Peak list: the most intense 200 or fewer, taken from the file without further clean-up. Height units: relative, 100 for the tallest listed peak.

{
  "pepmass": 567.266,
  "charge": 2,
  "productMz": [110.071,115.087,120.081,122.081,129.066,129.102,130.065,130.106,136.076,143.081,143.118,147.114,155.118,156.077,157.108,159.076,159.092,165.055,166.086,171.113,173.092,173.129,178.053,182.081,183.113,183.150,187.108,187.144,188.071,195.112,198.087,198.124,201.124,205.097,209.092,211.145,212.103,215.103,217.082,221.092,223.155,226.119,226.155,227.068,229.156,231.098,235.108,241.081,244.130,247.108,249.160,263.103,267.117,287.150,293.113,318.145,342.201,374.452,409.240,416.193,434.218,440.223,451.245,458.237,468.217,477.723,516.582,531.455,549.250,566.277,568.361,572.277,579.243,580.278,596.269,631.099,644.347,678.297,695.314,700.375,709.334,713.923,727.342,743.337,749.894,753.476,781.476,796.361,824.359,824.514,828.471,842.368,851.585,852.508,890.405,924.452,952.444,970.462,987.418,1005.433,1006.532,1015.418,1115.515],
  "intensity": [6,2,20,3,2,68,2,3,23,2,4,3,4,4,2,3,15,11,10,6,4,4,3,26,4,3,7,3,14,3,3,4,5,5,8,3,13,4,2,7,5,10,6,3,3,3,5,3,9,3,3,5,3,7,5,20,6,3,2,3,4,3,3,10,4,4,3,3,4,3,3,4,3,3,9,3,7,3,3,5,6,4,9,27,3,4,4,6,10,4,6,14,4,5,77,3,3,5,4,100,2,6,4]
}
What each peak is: 120.081: immonium F; 136.076: immonium Y; 182.081: y(1); 226.119: b(2)-H2O; 244.130: b(2); 293.113: y(2)-H2O; 451.245: int FFR; 468.217: b(7)-NH3++; 566.277: int DFFR; 579.243: y(4)-NH3; 596.269: y(4); 743.337: y(5); 890.405: y(6); 987.418: y(7)-H2O; 1005.433: y(7)
Matches:
1. KDFFREEY - firm
Modifications: none; Theoretical neutral mass: 1132.5189 Da; Explained intensity: 40%; Bonds covered: 5 of 7; From protein: 3-hydroxyisobutyryl-CoA hydrolase, mitochondrial (hach-1, Q19278); Residues: 118-125; Neutral mass: 1132.517 Da

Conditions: Species sampled: Caenorhabditis elegans. Recorded for this sample: strain: syp-4::ha(ie29); gfp::cosa-1(meIs8); genotype: HA-tagged SYP-4, GFP-tagged COSA-1; material: meiotic nuclei from germline; time: young adult (48 hours after L1); medium: peptone-enriched nematode growth medium with E. coli OP50; treatment: bait: anti-HA antibody (SYP-4::HA); extract: anti-HA immunoprecipitation, in-gel digestion. The protease here was chymotrypsin.